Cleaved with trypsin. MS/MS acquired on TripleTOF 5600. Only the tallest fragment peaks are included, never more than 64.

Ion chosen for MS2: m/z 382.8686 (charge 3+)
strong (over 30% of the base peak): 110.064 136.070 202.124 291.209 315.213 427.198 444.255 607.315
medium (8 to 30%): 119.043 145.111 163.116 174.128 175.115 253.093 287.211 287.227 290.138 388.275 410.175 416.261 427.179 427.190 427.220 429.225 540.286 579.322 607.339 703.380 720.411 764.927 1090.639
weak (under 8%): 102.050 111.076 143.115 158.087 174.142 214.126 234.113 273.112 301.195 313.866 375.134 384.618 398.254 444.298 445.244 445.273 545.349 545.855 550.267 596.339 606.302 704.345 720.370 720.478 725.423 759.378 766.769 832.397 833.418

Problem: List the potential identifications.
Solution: [+144.1021]-GLEYLHDR [highly likely]

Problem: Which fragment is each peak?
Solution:
315.21 b2
410.18 y3-NH3
416.26 a3
427.20 y3
444.26 b3
540.29 y4
579.32 a4
607.32 b4
720.41 b5
832.40 y6

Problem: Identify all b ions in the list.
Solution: b2, b3, b4 and b5.